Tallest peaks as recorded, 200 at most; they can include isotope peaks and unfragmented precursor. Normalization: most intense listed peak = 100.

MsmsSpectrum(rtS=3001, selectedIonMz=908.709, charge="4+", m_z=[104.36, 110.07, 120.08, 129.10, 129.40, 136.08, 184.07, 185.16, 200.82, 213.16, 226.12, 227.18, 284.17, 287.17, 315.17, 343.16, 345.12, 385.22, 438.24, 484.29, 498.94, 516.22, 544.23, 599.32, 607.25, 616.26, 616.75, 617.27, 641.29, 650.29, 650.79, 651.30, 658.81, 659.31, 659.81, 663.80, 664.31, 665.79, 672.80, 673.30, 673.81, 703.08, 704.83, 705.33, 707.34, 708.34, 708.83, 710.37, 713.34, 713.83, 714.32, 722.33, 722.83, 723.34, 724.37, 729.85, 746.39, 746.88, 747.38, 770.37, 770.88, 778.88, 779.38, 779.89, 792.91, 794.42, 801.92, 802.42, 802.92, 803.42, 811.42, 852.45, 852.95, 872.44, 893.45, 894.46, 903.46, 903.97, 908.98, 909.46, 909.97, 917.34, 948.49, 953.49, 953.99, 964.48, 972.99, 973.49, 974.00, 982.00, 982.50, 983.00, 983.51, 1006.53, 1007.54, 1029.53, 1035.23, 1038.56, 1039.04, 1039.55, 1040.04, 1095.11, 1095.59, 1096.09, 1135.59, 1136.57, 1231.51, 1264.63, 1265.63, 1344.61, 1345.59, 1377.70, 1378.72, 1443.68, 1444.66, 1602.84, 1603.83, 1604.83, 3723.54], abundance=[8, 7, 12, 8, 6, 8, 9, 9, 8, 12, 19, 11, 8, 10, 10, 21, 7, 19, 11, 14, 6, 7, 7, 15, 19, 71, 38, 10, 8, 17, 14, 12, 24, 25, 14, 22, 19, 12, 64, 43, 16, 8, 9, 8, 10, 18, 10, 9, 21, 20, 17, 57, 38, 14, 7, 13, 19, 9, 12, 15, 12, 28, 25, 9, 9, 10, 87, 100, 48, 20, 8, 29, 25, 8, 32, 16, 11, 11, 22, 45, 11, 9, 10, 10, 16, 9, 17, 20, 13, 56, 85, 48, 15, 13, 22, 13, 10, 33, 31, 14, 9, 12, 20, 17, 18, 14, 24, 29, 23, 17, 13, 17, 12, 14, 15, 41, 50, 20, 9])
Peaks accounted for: 110.07 is immonium H | 120.08 is immonium F | 129.10 is y1-H2O | 184.07 is b3-H2O | 185.16 is int(IV-CO) | 213.16 is int(IV) | 226.12 is int(PQ) | 227.18 is int(LL) | 284.17 is y2 | 287.17 is a4 | 315.17 is b4 | 385.22 is y3 | 484.29 is y4 | 599.32 is y5 | 607.25 is b13-H2O 2+ | 616.26 is b13 2+ | 616.75 is b13 2+ isotope | 663.80 is b14-H2O 2+ | 672.80 is b14 2+ | 673.30 is b14 2+ isotope | 710.37 is int(PQLEEI) | 713.34 is b15-H2O 2+ | 713.83 is b15-NH3 2+ | 714.32 is b15-NH3 2+ isotope | 722.33 is b15 2+ | 722.83 is b15 2+ isotope | 723.34 is b15 2+ 2nd isotope | 746.39 is y6 | 770.37 is b16-NH3 2+ | 770.88 is b16-NH3 2+ isotope | 778.88 is b16 2+ | 779.38 is b16 2+ isotope | 779.89 is b16 2+ 2nd isotope | 792.91 is y13-H2O 2+ | 801.92 is y13 2+ | 802.42 is y13 2+ isotope | 802.92 is y13 2+ 2nd isotope | 803.42 is y13 2+ 3rd isotope | 852.45 is y14 2+ | 852.95 is y14 2+ isotope | 893.45 is y7 | 894.46 is y33 4+ | 953.49 is y16 2+ | 953.99 is y16 2+ isotope | 972.99 is y17-H2O 2+ | 973.49 is y17-H2O 2+ isotope | 974.00 is y17-H2O 2+ 2nd isotope | 982.00 is y17 2+ | 982.50 is y17 2+ isotope | 983.00 is y17 2+ 2nd isotope | 983.51 is y17 2+ 3rd isotope | 1006.53 is y8 | 1029.53 is y18-H2O 2+ | 1038.56 is y18 2+ | 1135.59 is y9 | 1231.51 is b13 | 1264.63 is y10 | 1265.63 is y10 isotope | 1344.61 is b14 | 1377.70 is y11 | 1443.68 is b15 | 1602.84 is y13 | 1603.83 is y13 isotope | 1604.83 is y13 2nd isotope
Matches: {"GSGLTNM[Oxidation]HGSTGDIVLLGTTTPQLEEIFFDVTHK": 0.99}
Molecular formula: C159H251N41O54S; Matched intensity: 70%; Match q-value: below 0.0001

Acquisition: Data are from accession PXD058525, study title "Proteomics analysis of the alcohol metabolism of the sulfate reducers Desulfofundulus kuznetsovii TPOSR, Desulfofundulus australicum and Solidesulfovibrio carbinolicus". Peptides were generated by digestion with trypsin. Spectra were acquired by HCD fragmentation; the instrument was Orbitrap Exploris 480.